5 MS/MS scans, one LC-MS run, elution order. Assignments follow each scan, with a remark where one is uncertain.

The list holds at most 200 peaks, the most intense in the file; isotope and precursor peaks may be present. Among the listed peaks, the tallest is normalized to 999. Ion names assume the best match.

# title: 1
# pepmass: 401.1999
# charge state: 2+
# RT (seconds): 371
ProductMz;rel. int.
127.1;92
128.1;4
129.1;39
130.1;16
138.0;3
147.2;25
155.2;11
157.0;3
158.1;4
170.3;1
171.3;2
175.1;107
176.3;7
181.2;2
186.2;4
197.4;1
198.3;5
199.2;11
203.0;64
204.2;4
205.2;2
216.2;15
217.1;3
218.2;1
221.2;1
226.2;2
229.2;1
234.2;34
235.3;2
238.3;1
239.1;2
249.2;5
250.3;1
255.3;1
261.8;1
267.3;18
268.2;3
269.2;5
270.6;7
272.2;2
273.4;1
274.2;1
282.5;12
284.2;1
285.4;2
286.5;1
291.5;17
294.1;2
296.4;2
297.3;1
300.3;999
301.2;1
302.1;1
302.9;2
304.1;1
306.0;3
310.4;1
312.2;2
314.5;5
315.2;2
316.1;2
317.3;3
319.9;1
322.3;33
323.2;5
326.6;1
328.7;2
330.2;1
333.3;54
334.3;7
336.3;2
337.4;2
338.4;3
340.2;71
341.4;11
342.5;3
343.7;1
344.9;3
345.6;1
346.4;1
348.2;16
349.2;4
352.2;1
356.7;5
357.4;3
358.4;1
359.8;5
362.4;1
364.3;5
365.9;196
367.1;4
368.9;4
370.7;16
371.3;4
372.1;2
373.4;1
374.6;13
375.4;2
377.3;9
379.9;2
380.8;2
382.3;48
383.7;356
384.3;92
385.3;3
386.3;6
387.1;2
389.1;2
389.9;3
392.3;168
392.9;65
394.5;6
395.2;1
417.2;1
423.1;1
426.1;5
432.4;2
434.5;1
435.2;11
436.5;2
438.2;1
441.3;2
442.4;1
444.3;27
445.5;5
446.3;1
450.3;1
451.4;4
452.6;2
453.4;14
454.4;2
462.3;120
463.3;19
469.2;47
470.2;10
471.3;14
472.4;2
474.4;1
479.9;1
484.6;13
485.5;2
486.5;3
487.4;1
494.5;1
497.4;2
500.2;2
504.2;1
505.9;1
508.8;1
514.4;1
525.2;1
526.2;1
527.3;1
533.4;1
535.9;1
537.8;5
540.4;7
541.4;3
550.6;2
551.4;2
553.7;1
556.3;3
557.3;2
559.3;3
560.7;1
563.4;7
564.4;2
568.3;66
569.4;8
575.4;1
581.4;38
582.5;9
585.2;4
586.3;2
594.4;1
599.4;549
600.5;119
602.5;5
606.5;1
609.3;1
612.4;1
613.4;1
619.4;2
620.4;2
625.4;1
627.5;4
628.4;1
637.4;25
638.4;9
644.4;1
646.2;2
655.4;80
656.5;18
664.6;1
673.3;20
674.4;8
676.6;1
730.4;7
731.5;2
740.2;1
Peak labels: {"147.2": "y1", "234.2": "y2", "333.3": "y3", "462.3": "y4", "599.4": "y5", "300.3": "y5^2+", "365.9": "y6^2+", "203.0": "b2", "340.2": "b3", "469.2": "b4", "568.3": "b5", "655.4": "b6", "129.1": "y1-H2O", "444.3": "y4-H2O", "581.4": "y5-H2O", "322.3": "b3-H2O", "637.4": "b6-H2O", "175.1": "a2", "392.3": "precursor-H2O^2+", "445.5": "y4-H2O 13C", "463.3": "y4 13C", "470.2": "b4 13C", "569.4": "b5 13C", "582.5": "y5-H2O 13C", "600.5": "y5 13C", "638.4": "b6-H2O 13C", "656.5": "b6 13C"}
Leading candidate: AMHEVSK (99%)
PTMs: none
Mass error: +0.2 ppm
Backbone bonds with an ion: 6 of 6
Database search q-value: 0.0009

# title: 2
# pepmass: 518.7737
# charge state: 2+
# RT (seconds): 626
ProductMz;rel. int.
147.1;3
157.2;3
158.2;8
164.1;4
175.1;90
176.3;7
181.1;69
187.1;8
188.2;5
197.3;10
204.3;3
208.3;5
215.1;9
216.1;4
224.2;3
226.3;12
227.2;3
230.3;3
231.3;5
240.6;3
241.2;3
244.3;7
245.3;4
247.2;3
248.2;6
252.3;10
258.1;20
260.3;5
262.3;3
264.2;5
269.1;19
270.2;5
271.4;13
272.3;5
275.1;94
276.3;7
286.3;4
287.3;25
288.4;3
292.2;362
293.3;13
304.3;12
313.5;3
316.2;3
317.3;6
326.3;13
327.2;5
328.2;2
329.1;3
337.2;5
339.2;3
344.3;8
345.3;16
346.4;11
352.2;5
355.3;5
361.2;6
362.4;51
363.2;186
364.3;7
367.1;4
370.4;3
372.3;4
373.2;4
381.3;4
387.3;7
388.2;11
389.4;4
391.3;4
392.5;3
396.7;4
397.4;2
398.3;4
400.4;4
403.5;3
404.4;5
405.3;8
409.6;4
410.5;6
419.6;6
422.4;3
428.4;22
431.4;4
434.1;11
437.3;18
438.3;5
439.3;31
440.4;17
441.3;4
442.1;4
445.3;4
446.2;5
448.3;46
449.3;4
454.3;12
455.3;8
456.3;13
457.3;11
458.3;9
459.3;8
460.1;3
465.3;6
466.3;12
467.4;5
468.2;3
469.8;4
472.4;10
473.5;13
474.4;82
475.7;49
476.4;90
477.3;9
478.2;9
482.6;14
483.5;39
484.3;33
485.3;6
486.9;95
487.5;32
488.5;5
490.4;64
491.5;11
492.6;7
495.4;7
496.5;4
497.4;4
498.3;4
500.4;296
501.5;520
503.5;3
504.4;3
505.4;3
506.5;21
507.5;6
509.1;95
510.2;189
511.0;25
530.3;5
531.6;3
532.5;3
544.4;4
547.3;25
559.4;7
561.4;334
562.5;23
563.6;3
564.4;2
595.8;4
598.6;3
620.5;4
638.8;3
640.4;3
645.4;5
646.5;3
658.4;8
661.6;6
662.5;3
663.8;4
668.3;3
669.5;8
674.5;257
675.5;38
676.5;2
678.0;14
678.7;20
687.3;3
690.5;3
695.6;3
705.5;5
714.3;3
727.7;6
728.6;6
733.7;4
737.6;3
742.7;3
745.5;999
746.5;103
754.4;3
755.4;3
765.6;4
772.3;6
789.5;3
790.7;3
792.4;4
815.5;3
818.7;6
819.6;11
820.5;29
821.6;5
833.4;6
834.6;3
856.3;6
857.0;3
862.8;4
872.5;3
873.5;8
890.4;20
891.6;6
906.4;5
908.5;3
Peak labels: {"362.4": "y3", "490.4": "y4", "561.4": "y5", "674.5": "y6", "745.5": "y7", "292.2": "b2", "363.2": "b3", "476.4": "b4", "547.3": "b5", "428.4": "y8-H2O^2+", "275.1": "b2-NH3", "448.3": "a4", "510.2": "precursor-H2O^2+", "364.3": "b3 13C", "477.3": "b4 13C", "491.5": "y4 13C", "562.5": "y5 13C", "746.5": "y7 13C"}
Leading candidate: YQAIAQNTK (99%)
PTMs: none
Mass error: -2.0 ppm
Backbone bonds with an ion: 5 of 8
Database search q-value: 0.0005

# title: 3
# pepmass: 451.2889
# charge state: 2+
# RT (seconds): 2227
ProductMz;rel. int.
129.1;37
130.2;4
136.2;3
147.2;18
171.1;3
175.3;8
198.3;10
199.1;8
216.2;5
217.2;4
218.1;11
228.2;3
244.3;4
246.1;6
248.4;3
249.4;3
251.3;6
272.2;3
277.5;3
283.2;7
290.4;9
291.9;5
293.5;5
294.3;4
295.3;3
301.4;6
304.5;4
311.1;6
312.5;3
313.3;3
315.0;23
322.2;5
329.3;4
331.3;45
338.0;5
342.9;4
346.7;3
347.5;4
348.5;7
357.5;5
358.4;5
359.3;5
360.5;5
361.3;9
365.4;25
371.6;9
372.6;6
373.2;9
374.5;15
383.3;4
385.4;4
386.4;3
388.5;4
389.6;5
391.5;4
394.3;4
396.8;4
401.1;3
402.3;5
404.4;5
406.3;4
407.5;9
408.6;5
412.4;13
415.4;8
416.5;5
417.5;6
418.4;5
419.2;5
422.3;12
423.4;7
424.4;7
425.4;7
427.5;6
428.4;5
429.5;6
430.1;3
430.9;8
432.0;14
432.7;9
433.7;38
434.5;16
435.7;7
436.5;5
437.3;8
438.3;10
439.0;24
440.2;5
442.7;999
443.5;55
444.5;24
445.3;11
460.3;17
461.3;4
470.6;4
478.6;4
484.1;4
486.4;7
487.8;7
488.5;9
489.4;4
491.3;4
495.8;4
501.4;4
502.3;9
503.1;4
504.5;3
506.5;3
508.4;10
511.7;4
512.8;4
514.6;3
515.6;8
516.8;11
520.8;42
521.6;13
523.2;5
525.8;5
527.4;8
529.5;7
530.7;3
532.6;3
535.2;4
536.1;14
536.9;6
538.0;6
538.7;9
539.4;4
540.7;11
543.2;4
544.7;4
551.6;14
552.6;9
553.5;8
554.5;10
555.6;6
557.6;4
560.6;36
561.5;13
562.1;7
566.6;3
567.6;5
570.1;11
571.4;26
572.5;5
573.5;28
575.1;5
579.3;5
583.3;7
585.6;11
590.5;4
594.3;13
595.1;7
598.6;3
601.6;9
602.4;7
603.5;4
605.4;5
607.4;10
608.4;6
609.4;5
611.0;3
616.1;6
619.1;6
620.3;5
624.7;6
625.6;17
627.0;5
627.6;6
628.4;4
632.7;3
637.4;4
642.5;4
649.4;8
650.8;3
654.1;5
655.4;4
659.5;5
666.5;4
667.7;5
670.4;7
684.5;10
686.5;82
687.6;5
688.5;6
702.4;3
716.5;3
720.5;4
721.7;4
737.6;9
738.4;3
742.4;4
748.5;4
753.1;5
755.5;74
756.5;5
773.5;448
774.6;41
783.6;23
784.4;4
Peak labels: {"331.3": "y3", "573.5": "y5", "686.5": "y6", "773.5": "y7", "571.4": "b5", "129.1": "y1-H2O", "442.7": "precursor-H2O^2+", "572.5": "b5 13C", "687.6": "y6 13C", "774.6": "y7 13C"}
Leading candidate: KSLLELAK (99%)
PTMs: none
Mass error: -1.3 ppm
Backbone bonds with an ion: 4 of 7
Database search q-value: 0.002

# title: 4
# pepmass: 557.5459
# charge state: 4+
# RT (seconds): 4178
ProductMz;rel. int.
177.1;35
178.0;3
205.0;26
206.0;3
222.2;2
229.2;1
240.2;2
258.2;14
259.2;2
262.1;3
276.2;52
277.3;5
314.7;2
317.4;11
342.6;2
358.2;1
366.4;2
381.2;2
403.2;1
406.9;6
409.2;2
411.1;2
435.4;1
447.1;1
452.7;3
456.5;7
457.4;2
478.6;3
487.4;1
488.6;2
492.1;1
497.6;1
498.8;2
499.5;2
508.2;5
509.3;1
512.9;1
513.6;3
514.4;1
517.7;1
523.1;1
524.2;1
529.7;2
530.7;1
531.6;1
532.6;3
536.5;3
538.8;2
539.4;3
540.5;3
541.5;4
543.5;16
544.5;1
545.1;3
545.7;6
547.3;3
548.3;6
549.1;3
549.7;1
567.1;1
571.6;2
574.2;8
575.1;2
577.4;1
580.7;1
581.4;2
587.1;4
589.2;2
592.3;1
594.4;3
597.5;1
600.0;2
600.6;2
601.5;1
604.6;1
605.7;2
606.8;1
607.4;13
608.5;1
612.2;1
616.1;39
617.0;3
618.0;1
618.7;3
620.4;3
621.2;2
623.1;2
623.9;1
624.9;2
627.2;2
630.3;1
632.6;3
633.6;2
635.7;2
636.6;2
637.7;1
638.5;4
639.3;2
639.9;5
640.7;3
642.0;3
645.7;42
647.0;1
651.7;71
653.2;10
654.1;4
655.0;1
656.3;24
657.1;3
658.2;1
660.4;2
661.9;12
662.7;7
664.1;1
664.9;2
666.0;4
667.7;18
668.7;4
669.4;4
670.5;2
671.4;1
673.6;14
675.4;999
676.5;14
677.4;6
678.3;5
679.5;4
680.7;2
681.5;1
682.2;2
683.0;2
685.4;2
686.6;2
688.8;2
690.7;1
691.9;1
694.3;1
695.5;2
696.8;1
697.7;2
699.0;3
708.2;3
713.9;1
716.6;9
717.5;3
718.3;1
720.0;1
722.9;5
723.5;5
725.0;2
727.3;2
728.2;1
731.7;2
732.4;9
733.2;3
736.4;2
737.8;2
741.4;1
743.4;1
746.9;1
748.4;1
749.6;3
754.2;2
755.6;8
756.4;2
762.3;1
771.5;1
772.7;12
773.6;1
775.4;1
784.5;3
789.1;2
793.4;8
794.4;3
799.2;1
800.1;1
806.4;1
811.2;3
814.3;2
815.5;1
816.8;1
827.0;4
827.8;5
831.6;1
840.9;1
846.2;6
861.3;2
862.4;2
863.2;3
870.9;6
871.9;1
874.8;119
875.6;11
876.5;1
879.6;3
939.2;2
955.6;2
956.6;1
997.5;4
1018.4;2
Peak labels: {"276.2": "y2", "616.1": "y11^2+", "656.3": "y17^3+", "675.4": "y18^3+", "205.0": "b2", "651.7": "b18^3+", "177.1": "a2"}
Leading candidate: GFGFVVFKDPSTVDKVLDEK (90%)
PTMs: none
Mass error: -1.2 ppm
Backbone bonds with an ion: 4 of 19
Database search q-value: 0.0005

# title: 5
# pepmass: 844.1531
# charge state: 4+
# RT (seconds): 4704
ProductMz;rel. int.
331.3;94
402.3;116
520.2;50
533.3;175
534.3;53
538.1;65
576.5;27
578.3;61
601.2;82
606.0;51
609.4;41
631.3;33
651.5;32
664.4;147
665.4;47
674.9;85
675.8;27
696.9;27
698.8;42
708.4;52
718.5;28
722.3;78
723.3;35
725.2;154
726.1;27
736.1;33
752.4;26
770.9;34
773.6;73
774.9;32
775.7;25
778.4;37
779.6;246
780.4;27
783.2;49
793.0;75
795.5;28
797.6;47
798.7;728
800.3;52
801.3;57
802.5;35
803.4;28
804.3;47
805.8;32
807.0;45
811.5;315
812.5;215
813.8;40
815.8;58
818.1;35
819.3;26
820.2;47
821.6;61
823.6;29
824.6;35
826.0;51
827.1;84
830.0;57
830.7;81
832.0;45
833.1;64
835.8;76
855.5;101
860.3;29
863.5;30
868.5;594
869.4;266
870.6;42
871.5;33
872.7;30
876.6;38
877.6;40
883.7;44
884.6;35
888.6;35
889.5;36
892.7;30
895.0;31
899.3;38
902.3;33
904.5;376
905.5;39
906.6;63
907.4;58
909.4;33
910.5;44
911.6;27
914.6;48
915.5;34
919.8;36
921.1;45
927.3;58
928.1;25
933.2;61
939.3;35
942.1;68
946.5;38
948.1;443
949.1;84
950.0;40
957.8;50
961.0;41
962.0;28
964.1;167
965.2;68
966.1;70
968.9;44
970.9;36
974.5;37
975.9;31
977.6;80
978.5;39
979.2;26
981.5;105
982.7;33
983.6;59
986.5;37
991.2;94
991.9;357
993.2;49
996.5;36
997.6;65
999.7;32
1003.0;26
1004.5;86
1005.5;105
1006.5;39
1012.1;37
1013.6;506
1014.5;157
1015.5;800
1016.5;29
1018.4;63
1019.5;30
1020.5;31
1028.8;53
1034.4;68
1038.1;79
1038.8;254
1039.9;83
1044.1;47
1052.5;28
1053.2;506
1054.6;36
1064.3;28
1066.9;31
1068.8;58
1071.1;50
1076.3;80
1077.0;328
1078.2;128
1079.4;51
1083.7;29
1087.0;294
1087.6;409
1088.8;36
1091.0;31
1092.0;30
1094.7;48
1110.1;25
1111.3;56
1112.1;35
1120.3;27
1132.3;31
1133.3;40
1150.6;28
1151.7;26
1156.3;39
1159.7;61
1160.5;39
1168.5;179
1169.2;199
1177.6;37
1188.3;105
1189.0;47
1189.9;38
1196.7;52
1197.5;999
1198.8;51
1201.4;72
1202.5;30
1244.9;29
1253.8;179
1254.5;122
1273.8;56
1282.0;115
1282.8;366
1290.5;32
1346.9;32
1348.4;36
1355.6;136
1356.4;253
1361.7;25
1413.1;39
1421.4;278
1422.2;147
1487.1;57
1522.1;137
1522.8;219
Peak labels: {"331.3": "y3", "402.3": "y4", "533.3": "y5", "664.4": "y6", "811.5": "y7", "868.5": "y8", "981.5": "y9", "674.9": "y12^2+", "578.3": "b5", "996.5": "b9", "1168.5": "b11", "964.1": "b18^2+", "1013.6": "b19^2+", "1087.0": "b20^2+", "1197.5": "b22^2+", "1253.8": "b23^2+", "1282.0": "b24^2+", "1421.4": "b26^2+", "1522.1": "b28^2+", "1004.5": "b19-H2O^2+", "1355.6": "b25^2+ or y25^2+", "534.3": "y5 13C", "665.4": "y6 13C", "869.4": "y8 13C", "982.7": "y9 13C"}
Leading candidate: MDM[Oxidation]AISALFDGDLSKAEDVFYGLGFMMALAK (50%); M[Oxidation]DMAISALFDGDLSKAEDVFYGLGFMMALAK (50%)
Same sequence; the site is what is uncertain.

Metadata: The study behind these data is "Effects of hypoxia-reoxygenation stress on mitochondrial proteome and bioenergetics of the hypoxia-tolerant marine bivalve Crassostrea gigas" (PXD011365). This one is from Magallana gigas. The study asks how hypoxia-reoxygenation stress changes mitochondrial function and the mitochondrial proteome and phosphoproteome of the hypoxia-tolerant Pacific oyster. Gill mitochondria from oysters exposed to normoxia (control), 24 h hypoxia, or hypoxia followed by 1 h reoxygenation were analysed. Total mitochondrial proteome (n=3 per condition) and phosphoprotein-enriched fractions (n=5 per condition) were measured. Experimental condition: material: gill mitochondria. Proteolytic enzyme: trypsin. Frag. method: CID. Fragment m/z values are accurate only to about 0.5.